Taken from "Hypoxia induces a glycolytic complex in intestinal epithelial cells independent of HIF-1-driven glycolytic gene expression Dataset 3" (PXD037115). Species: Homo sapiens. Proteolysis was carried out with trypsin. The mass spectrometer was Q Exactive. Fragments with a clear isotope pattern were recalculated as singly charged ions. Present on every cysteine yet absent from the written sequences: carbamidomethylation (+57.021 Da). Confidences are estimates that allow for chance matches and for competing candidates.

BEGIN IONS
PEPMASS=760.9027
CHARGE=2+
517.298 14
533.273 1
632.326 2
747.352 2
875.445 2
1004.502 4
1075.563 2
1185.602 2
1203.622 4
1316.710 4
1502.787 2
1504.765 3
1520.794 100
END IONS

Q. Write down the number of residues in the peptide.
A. 14 residues.

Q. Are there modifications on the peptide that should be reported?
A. Nope.

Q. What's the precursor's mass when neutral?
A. 1519.791 Da, obtained as 2 × (m/z − 1.00728).

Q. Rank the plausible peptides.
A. GFIQSLKDDPSVSK
Confidence: very high

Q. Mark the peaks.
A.
- y5, 517.30
- y6 +D, 632.33
- y7 +D, 747.35
- y8 +K, 875.45
- y10 +SL, 1075.56
- y11 +Q, 1203.62
- y12 +I, 1316.71
- b5, 533.27
- b9, 1004.50
- y11-H2O, 1185.60
- p, 1520.79

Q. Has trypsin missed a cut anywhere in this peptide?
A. 1 found, after K7.

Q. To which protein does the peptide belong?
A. Immunoglobulin G-binding protein A (spa, P38507, Staphylococcus aureus), residues 298 to 311.

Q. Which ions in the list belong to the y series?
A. y5, y6, y7, y8, y10, y11 and y12.

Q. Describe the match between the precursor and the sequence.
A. By calculation the m/z is 760.9014, which means an error of +1.7 ppm.